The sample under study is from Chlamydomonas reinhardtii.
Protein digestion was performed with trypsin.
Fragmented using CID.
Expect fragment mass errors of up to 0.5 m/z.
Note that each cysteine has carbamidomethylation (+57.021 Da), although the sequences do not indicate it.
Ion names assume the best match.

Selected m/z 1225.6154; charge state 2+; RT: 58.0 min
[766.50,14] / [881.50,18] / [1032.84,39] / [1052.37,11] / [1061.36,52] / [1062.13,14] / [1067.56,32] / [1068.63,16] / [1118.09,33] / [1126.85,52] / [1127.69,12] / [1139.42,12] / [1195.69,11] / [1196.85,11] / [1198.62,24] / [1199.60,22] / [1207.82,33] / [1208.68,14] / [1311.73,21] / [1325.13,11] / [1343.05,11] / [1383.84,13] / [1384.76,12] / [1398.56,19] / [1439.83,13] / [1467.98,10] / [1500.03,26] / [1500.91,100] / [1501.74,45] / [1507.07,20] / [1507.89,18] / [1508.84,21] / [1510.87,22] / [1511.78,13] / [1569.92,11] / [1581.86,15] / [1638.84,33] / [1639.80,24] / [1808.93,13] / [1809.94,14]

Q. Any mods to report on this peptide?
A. Negative.

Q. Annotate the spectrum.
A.
| m/z | ion |
|---|---|
| 766.50 | y7 |
| 881.50 | y8 +D |
| 1067.56 | y9 +W |
| 1198.62 | y10 +M |
| 1311.73 | y11 +L |
| 1439.83 | y12 +Q |
| 1510.87 | y13 +A |
| 1581.86 | y14 +A |
| 1638.84 | y15 +G |
| 1808.93 | y17 +GL |
| 1032.84 | y20^2 +PGT |
| 1061.36 | y21^2 +G |
| 1126.85 | y22^2 +M |
| 1383.84 | b15 |
| 1569.92 | b16 +W |
| 1068.63 | y9 iso1 |
| 1199.60 | y10 iso1 |
| 1384.76 | b15 iso1 |
| 1511.78 | y13 iso1 |
| 1639.80 | y15 iso1 |
| 1809.94 | y17 iso1 |

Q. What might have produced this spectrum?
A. VVMGPGTGLGAAQLMWDTGLNAYK
Confidence: 0.99
Other candidates: -

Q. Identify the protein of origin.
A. Uncharacterized protein (CHLRE_01g032700v5, A8HQP1), residues 179 to 202.

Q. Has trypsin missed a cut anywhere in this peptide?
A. Missed sites: 0.

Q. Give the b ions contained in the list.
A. b15 and b16.